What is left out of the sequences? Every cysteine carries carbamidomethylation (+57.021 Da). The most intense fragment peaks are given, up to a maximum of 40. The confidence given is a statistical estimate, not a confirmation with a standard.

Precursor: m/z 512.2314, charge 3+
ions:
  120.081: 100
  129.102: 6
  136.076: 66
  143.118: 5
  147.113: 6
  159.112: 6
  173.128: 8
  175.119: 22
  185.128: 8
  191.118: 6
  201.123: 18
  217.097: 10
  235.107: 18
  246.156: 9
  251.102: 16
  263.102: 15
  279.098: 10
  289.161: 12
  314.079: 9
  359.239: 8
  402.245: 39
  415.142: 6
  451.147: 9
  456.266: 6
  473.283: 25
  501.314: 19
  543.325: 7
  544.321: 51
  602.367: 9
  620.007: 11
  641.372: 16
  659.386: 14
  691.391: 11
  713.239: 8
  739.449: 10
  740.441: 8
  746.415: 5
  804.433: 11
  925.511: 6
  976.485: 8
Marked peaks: 175.12: y1, 289.16: y2, 402.25: y3, 501.31: y4, 602.37: y5, 659.39: y6, 263.10: b2, 713.24: b6, 641.37: y6-H2O, 804.43: y7-H2O, 976.49: y9-H2O, 235.11: a2, 173.13: internal TV-CO, 201.12: internal TV, 251.10: internal DY-CO, 279.10: internal DY, 451.15: internal DYDG, 120.08: F immonium, 136.08: Y immonium
Possible peptides:
1) FDYDGDYGTVLNR | 99%
Elemental formula: C68H95N17O24
Calculated mass: 1533.6736 Da
Precursor mass error: -0.8 ppm
Bonds covered: 8 of 12
Measured neutral mass: 1533.672 Da

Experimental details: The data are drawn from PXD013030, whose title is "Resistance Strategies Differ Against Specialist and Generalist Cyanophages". Sample details: organism: Synechococcus; treatment: cyanophage infection. The peptides result from digestion with trypsin. Mass spectrometer: Q Exactive. Fragmentation method: HCD.